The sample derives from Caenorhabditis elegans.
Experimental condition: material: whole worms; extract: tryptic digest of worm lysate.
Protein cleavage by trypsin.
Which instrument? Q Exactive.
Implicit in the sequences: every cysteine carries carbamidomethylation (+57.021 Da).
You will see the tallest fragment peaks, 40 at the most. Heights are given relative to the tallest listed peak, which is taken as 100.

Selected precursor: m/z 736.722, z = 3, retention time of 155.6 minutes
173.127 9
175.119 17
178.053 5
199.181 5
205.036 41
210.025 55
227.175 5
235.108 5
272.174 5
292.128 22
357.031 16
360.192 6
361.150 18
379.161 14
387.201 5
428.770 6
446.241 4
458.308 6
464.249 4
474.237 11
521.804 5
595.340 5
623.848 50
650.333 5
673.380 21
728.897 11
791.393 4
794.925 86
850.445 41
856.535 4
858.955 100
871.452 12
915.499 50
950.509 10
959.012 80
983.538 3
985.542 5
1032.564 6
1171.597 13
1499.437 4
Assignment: SGFSLQDQVGFADRIEAVLR, 99%
Matched intensity: 71%; Bonds covered: 11 of 19; From protein: Endoplasmin homolog (enpl-1, Q22235); Location: 702-721; Protein's organism: Caenorhabditis elegans; Precursor neutral mass: 2207.144 Da
Ion assignments:
173.127 9 n/a
175.119 17 y1
178.053 5 n/a
199.181 5 n/a
205.036 41 n/a
210.025 55 n/a
227.175 5 n/a
235.108 5 FS internal
272.174 5 n/a
292.128 22 b3
357.031 16 n/a
360.192 6 n/a
361.150 18 b4-H2O
379.161 14 b4
387.201 5 n/a
428.770 6 y7 2+
446.241 4 n/a
458.308 6 y4
464.249 4 n/a
474.237 11 b5-H2O
521.804 5 y9 2+
595.340 5 y10 2+
623.848 50 y11 2+
650.333 5 n/a
673.380 21 y12 2+
728.897 11 y13-NH3 2+
791.393 4 n/a
794.925 86 y14 2+
850.445 41 y15-NH3 2+
856.535 4 y7
858.955 100 y15 2+
871.452 12 n/a
915.499 50 y16 2+
950.509 10 n/a
959.012 80 y17 2+
983.538 3 n/a
985.542 5 n/a
1032.564 6 n/a
1171.597 13 n/a
1499.437 4 n/a